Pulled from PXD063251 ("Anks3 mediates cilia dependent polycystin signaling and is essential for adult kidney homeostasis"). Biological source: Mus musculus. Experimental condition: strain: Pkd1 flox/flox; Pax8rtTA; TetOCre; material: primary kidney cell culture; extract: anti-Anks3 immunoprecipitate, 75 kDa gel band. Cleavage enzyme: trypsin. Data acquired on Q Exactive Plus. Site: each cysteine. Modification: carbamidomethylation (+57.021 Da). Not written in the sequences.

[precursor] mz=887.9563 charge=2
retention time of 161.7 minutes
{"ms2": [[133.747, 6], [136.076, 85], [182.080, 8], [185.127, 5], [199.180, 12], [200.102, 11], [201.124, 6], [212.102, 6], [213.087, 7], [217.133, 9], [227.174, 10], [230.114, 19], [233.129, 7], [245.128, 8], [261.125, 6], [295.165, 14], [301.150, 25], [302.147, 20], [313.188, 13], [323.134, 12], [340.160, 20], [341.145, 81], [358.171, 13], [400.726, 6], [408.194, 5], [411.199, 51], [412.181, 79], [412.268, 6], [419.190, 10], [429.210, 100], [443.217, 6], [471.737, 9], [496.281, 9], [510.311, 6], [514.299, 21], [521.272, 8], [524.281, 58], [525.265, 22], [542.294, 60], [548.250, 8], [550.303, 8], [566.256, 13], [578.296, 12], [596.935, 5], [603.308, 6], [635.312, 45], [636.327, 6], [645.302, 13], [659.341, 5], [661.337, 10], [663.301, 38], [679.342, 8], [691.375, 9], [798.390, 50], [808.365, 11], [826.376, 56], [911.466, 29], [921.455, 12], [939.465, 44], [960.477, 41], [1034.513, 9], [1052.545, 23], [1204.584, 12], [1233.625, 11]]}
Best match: QTQAIPYTGPFYLLY (confidence 99%)
PTMs: none | Theoretical neutral mass: 1773.8978 Da | Error: +0.2 ppm | Share of listed intensity explained: 64% | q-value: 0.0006 | Protein match: Cleavage and polyadenylation specificity factor subunit 3 (Cpsf3, Q9QXK7) | Organism: Mus musculus | Order taken from the database: Q1-T2, P6-G9, P10-F11, Y12-L13
Fragment ions:
| m/z | ion |
|---|---|
| 182.080 | y1 |
| 295.165 | y2 |
| 1233.625 | y10 |
| 230.114 | b2 |
| 358.171 | b3 |
| 429.210 | b4 |
| 542.294 | b5 |
| 960.477 | b9 |
| 1204.584 | b11 |
| 212.102 | b2-H2O |
| 213.087 | b2-NH3 |
| 340.160 | b3-H2O |
| 341.145 | b3-NH3 |
| 411.199 | b4-H2O |
| 412.181 | b4-NH3 |
| 524.281 | b5-H2O |
| 525.265 | b5-NH3 |
| 514.299 | a5 |
| 185.127 | int AI |
| 199.180 | int LL-CO |
| 200.102 | int QA |
| 217.133 | int PF-CO |
| 227.174 | int LL |
| 233.129 | int PY-CO |
| 245.128 | int PF |
| 261.125 | int PY |
| 301.150 | int TQA |
| 302.147 | int GPF |
| 313.188 | int QAI |
| 408.194 | int PFY |
| 419.190 | int PYTG |
| 521.272 | int PFYL |
| 136.076 | imm(Y) |